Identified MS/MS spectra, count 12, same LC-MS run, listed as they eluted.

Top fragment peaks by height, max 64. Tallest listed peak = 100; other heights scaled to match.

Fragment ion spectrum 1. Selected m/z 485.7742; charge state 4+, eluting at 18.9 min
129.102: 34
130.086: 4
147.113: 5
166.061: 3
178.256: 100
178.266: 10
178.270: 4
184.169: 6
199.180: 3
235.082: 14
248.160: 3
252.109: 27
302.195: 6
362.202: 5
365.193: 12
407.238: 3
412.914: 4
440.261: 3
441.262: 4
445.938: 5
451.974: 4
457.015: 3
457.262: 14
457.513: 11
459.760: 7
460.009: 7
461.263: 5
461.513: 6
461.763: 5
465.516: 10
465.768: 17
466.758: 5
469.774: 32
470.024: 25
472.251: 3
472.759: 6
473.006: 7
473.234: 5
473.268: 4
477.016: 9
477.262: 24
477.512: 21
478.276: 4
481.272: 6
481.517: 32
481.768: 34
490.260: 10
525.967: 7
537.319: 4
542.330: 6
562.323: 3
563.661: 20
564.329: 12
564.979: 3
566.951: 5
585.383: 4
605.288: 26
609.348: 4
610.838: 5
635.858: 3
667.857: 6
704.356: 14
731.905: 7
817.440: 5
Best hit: NHLLKNM[+15.9949]KKIVDQNTK (very strong, 99%)
Peak assignments: 129.102 y1-H2O, 481.768 parent-NH3++++ 13C, 481.517 parent-NH3++++, 469.774 parent-CH4SO++++, 252.109 b2, 605.288 y5, 470.024 parent-CH4SO++++ 13C, 563.661 y14+++, 704.356 y6, 457.262 y15++++, 235.082 b2-NH3, 365.193 b3, 457.513 y15++++ 13C, 490.260 y4, 525.967 y13+++, 731.905 y12++, 667.857 y11++, 481.272 parent-H2O++++, 147.113 y1, 445.938 b11+++, 362.202 y3, 817.440 y7, 610.838 y10++, 473.234 y4-NH3, 412.914 b10+++, 473.268 y8++, 537.319 y9++, 478.276 b4, 130.086 y1-NH3, 609.348 y15+++, 562.323 b9++, 248.160 y2, 635.858 y11-CH4SO++, 564.979 b14+++, 472.251 y4-H2O

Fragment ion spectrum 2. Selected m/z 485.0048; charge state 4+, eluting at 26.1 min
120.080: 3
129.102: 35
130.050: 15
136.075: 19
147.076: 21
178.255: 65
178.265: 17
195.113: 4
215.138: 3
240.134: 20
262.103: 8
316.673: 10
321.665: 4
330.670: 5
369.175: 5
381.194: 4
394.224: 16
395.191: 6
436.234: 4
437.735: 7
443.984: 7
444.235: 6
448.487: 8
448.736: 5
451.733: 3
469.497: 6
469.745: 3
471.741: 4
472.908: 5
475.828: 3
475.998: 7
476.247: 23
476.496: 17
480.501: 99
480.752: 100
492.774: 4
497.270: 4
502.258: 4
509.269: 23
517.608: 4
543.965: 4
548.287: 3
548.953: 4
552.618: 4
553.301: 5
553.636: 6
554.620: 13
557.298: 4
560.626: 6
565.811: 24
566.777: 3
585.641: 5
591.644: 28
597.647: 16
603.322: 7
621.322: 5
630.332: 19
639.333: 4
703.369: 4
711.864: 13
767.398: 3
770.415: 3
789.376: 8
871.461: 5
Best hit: EKEKYEITEQRKIDQ (very strong, 99%)
Peak assignments: 480.752 parent-NH3++++, 480.501 parent-H2O++++, 565.811 y9++, 509.269 y8++, 147.076 y1, 240.134 b2-H2O, 630.332 y10++, 136.075 imm(Y), 597.647 b14+++, 394.224 y6++, 130.050 y1-NH3, 711.864 y11++, 789.376 b6-H2O, 262.103 y2, 603.322 y14+++, 395.191 b6-H2O++, 560.626 y13+++, 330.670 b5-H2O++, 621.322 y10-H2O++, 369.175 b3-H2O, 497.270 b4-H2O, 557.298 y9-NH3++, 517.608 y12+++, 502.258 b8-H2O++, 770.415 y6-NH3, 767.398 y12-NH3++, 215.138 int. IT, 451.733 b7-H2O++, 566.777 b9-H2O++

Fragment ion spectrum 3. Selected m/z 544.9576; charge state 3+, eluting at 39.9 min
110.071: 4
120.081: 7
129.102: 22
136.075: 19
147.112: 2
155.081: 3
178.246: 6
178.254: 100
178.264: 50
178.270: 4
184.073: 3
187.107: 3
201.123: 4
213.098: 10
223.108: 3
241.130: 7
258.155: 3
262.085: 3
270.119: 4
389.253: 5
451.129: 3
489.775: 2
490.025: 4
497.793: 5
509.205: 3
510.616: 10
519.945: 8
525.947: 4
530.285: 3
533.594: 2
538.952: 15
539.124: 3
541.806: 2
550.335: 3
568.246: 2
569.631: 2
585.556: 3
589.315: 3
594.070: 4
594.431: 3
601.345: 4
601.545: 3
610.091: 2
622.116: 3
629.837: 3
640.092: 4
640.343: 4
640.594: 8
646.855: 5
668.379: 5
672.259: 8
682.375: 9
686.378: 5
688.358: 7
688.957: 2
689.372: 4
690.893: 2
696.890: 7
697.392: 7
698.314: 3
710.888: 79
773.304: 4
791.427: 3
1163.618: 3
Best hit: TRPFVISRSTFAGHG (strong, 90%)
Peak assignments: 710.888 b13++, 538.952 parent-H2O+++, 213.098 y2, 682.375 b12++, 241.130 b2-NH3, 688.358 y13++, 120.081 imm(F), 646.855 b11++, 601.345 b5, 270.119 y3, 110.071 imm(H), 258.155 b2

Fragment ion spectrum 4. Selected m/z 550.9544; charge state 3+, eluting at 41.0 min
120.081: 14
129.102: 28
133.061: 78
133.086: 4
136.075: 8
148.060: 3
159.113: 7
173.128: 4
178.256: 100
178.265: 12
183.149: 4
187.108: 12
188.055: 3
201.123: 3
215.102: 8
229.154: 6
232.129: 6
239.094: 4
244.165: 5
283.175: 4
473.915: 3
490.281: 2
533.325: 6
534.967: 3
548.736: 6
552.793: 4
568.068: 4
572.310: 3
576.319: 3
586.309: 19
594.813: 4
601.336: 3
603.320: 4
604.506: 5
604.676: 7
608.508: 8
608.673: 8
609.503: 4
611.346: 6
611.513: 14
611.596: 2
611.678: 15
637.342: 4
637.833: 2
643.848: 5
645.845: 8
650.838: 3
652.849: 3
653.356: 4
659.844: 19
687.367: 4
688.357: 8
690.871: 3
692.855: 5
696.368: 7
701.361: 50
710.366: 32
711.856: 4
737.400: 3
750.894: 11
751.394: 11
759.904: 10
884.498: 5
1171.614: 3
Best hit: DVKKLYHSEAFTVN (strong, 90%)
Peak assignments: 133.061 y1, 701.361 b12-H2O++, 710.366 b12++, 586.309 b10++, 659.844 b11++, 120.081 imm(F), 187.108 a2, 751.394 b13-NH3++, 750.894 b13-H2O++, 759.904 b13++, 136.075 imm(Y), 215.102 b2, 232.129 y2, 884.498 b7, 173.128 int. TV-CO, 201.123 int. TV, 1171.614 b10, 650.838 b11-H2O++

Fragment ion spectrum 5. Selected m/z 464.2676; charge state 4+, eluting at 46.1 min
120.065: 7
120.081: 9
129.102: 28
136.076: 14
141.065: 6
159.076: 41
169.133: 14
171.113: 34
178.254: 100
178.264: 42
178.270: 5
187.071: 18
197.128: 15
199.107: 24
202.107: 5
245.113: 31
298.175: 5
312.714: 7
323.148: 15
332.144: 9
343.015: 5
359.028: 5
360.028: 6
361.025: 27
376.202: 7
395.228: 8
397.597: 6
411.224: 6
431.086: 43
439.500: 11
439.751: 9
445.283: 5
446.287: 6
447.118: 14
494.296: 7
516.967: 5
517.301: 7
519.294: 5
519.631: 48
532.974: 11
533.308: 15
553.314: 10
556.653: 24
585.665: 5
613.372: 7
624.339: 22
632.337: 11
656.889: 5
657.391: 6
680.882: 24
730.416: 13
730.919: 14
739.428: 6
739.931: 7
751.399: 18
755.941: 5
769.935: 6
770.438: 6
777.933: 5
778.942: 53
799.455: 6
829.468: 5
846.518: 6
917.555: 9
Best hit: PVTPVGAQKTALRISQST (strong, 90%)
Peak assignments: 778.942 y15++, 519.631 y15+++, 680.882 y13++, 197.128 b2, 533.308 b6-H2O, 169.133 a2, 730.919 y14++ 13C, 730.416 y14++, 553.314 y16+++, 395.228 b4, 120.065 y1, 494.296 b5, 770.438 y15-NH3++, 769.935 y15-H2O++, 829.468 y16++, 298.175 b3

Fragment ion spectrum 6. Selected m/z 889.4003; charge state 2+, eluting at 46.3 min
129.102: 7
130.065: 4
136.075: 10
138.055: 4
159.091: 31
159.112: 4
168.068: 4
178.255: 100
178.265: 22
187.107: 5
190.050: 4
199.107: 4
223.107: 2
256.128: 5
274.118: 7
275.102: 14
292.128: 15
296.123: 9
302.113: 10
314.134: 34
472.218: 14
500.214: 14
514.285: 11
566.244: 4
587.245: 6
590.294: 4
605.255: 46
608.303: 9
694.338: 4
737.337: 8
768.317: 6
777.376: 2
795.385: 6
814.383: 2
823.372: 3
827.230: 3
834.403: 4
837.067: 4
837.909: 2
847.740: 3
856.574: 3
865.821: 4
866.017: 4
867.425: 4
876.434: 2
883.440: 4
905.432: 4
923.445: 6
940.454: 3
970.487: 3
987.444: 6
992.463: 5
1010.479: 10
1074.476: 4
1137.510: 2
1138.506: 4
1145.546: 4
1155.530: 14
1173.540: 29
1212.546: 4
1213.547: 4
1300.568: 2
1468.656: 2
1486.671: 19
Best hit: VSSYEKTQSYPTDWS (very strong, 99%)
Peak assignments: 605.255 y5, 314.134 int. PTD, 159.091 imm(W), 1173.540 b10, 1486.671 b13, 292.128 y2, 500.214 int. PTDW, 1155.530 b10-H2O, 1010.479 b9, 302.113 int. DW, 136.075 imm(Y), 296.123 int. PTD-H2O, 274.118 y2-H2O, 768.317 y6, 923.445 b8, 795.385 b7, 587.245 y5-H2O, 187.107 b2, 992.463 b9-H2O, 256.128 b3-H2O, 1145.546 a10, 159.112 a2, 694.338 b6, 1213.547 y10 13C, 199.107 int. PT, 905.432 b8-H2O, 566.244 b5, 1212.546 y10, 1468.656 b13-H2O, 777.376 b7-H2O

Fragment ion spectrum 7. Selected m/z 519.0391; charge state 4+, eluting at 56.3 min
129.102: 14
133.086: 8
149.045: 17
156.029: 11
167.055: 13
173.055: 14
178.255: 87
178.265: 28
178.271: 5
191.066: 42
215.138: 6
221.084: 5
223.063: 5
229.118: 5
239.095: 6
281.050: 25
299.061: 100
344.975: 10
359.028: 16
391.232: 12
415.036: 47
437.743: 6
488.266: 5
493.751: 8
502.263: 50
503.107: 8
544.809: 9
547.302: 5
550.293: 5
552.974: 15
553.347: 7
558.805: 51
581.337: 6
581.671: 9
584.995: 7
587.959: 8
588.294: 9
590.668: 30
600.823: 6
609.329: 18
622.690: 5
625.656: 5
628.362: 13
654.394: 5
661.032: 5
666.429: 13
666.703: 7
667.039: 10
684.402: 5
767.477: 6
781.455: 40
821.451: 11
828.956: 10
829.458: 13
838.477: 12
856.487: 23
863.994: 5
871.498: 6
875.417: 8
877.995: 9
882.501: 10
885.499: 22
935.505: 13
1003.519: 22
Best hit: KPERSYLEITPSRVILDG (strong, 90%)
Peak assignments: 558.805 b9++, 502.263 b8++, 191.066 y2, 590.668 b15+++, 856.487 y8, 1003.519 b8, 885.499 b15++, 609.329 b10++, 552.974 b14+++, 173.055 y2-H2O, 666.429 int. PSRVIL, 628.362 b16+++, 829.458 b14++ 13C, 838.477 y8-H2O, 667.039 b17+++ 13C, 828.956 b14++, 493.751 b8-NH3++, 553.347 int. PSRVI, 666.703 b17+++, 437.743 b7++, 654.394 y6-H2O, 550.293 b9-NH3++

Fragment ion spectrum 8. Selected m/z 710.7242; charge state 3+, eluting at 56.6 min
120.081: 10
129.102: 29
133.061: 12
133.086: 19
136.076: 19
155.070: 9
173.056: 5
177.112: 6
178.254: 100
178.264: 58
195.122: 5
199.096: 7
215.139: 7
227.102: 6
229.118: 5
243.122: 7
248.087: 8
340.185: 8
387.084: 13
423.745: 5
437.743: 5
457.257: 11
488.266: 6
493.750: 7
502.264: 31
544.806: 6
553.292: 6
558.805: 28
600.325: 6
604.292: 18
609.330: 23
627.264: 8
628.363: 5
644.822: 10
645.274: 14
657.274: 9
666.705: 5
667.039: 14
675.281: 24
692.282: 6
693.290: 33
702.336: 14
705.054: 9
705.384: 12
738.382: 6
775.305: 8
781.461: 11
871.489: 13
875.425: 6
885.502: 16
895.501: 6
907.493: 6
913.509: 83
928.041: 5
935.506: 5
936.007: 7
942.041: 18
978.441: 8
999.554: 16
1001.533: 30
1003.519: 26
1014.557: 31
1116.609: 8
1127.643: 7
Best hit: KPERSYLEITPSRVILDGG (strong, 90%)
Peak assignments: 913.509 y9, 502.264 b8++, 1014.557 y10, 1001.533 y18++, 558.805 b9++, 1003.519 b8, 609.330 b10++, 136.076 imm(Y), 942.041 b16++, 999.554 b17++, 885.502 b15++, 133.061 y2, 457.257 y9++, 248.087 y3, 1116.609 b9, 1127.643 y11, 215.139 int. IT, 493.750 b8-NH3++, 600.325 b10-H2O++, 227.102 int. PE, 895.501 y9-H2O, 173.056 int. DG, 437.743 b7++, 229.118 int. LD

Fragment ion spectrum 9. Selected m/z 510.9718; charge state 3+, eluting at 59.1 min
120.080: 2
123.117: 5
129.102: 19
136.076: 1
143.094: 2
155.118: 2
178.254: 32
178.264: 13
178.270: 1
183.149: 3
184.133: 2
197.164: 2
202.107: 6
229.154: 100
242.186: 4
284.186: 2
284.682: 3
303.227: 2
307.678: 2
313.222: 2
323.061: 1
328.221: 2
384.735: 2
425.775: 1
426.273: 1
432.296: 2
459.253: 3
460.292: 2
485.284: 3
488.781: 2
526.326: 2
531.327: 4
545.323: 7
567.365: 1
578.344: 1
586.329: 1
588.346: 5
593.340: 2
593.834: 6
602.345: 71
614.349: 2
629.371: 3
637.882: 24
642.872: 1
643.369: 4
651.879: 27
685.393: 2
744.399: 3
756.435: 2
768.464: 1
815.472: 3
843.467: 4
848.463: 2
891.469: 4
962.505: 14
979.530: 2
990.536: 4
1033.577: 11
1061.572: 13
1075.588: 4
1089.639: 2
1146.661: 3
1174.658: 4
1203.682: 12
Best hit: KIAFSATRTINVPL (very strong, 99%)
Peak assignments: 229.154 y2, 602.345 b11++, 651.879 b12++, 1203.682 b11, 545.323 b10++, 593.834 b11-NH3++, 242.186 b2, 643.369 b12-NH3++, 485.284 int. RTIN, 488.781 b9++, 120.080 imm(F), 313.222 b3, 593.340 b11-H2O++, 460.292 b4, 328.221 y3, 1089.639 b10, 432.296 a4, 642.872 b12-H2O++

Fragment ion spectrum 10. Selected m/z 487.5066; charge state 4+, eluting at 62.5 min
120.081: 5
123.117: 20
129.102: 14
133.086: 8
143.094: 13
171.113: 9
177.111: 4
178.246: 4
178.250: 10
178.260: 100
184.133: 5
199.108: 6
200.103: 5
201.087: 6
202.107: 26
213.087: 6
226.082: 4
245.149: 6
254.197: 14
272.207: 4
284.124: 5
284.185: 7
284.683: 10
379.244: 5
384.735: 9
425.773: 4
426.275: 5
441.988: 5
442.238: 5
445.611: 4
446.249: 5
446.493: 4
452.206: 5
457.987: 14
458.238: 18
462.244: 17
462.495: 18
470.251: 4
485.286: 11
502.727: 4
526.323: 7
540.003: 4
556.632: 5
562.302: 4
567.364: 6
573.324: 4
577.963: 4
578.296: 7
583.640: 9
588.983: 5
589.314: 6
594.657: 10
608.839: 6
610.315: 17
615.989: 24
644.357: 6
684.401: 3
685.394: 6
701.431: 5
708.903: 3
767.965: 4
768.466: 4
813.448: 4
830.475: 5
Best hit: TPDAM[+15.9949]KAAMALEKKLNQA (strong, 85%)
Peak assignments: 615.989 y17+++, 462.495 y17++++ 13C, 462.244 y17++++, 171.113 a2, 583.640 y16+++, 608.839 y11++, 201.087 y2-NH3, 199.108 b2, 644.357 y12++, 830.475 y7, 200.103 y2-H2O, 701.431 y6, 813.448 y7-NH3, 502.727 b10++, 684.401 y6-NH3

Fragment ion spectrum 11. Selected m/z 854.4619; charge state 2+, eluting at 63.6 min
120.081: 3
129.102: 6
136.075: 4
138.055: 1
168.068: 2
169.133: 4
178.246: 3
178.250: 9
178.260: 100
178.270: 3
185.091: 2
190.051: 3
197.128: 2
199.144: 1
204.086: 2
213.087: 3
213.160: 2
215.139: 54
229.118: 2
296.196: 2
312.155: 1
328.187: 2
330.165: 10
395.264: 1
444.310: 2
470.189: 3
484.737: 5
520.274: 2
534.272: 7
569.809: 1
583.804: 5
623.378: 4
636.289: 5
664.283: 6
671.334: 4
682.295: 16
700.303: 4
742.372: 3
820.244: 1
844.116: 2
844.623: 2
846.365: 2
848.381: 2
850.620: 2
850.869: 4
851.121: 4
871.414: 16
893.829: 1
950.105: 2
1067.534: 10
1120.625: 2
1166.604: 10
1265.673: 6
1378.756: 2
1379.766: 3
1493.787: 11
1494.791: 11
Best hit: IDGEKQAEPVVVLDPV (very strong, 99%)
Peak assignments: 215.139 y2, 871.414 b8, 1494.791 b14 13C, 1493.787 b14, 1067.534 b10, 330.165 y3, 1166.604 b11, 534.272 b10++, 1265.673 b12, 583.804 b11++, 484.737 b9++, 671.334 b6, 623.378 y6-H2O, 1379.766 b13 13C, 742.372 b7, 328.187 int. VLD, 296.196 int. PVV, 197.128 y2-H2O, 1378.756 b13, 229.118 b2, 312.155 y3-H2O, 395.264 int. PVVV

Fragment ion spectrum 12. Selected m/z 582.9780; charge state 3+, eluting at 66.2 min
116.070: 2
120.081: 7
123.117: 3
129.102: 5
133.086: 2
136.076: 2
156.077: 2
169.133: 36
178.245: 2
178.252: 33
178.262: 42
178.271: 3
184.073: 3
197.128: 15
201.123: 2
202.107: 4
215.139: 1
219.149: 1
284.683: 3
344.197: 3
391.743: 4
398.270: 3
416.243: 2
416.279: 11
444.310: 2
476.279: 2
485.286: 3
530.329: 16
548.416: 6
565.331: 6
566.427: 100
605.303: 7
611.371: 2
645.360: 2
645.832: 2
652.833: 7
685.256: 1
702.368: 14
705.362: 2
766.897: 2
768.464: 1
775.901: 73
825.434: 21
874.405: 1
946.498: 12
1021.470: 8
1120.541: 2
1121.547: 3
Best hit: PVFVSRDPGFDLRLE (very strong, 99%)
Peak assignments: 775.901 y13++, 169.133 a2, 825.434 y14++, 530.329 y4, 197.128 b2, 702.368 y12++, 946.498 y8, 120.081 imm(F), 652.833 y11++, 344.197 b3, 645.360 y5, 766.897 y13-H2O++

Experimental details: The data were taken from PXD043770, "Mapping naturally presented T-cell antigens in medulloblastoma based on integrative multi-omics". The biological source of the sample is Homo sapiens. Experimental condition: material: brain tumor tissue; clinical group: medulloblastoma; extract: HLA class II immunoprecipitation (Tü39 and L243). Digestion: none; peptides measured without protease treatment. Acquisition details: instrument Orbitrap Fusion Lumos, fragmentation HCD.